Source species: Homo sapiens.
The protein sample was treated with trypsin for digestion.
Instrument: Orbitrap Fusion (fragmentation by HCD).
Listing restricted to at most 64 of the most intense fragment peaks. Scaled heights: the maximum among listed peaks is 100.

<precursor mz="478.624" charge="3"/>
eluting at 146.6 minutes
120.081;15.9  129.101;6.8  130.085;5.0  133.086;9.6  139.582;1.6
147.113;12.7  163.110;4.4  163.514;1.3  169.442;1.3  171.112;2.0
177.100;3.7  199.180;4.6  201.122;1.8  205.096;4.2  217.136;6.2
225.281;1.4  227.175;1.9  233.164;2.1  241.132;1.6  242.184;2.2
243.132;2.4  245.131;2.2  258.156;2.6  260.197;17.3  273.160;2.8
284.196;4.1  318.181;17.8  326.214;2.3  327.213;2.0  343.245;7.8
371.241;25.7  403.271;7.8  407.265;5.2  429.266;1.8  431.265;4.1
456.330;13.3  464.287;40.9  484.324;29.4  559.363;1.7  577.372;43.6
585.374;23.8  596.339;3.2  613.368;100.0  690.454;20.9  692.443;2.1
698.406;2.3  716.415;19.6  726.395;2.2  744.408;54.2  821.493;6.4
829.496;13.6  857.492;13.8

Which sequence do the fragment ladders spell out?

For precursor m/z 478.624 and charge 3+: neutral mass 1432.850 Da.

y ions: C-terminus first, starting mass water plus a proton (19.018):
y1 147.113: +128.095 = K
y2 260.197: +113.084 = L/I
y3 407.265: +147.068 = F
y4 464.287: +57.022 = G
y5 577.372: +113.085 = L/I
y6 690.454: +113.082 = L/I
y7 821.493: +131.039 = M
Taking the last y ion from MH+ leaves 612.36 = a stretch of undetermined residues

b ions read from the N-terminal end; the starting point is a proton (1.007):
b2 258.156: +257.149 = possibly E + K, or R + T
b3 371.241: +113.085 = L/I
b4 484.324: +113.083 = L/I
b5 613.368: +129.044 = E
b6 744.408: +131.040 = M
b7 857.492: +113.084 = L/I

These singly charged ions give only part of the sequence: <257.149>LLEMLLGFLK. I and L are not distinguished.

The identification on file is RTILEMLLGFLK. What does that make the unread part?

257.149: RT, 257.149 by calculation
The peptide's calculated mass is 1432.848 Da.

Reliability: 0.99
Matched peaks: 147.113 y1; 260.197 y2; 407.265 y3; 464.287 y4; 577.372 y5; 690.454 y6; 821.493 y7; 258.156 b2; 371.241 b3; 484.324 b4; 613.368 b5; 744.408 b6; 857.492 b7; 129.101 y1-H2O; 130.085 y1-NH3; 241.132 b2-NH3; 596.339 b5-NH3; 726.395 b6-H2O; 343.245 a3; 456.330 a4; 585.374 a5; 716.415 a6; 829.496 a7; 171.112 internal LG; 177.100 internal GF-CO; 199.180 internal IL-CO; 205.096 internal GF; 217.136 internal ML-CO; 227.175 internal IL; 243.132 internal LE; 245.131 internal ML; 284.196 internal LLG; 318.181 internal LGF; 431.265 internal LLGF; 120.081 imm. F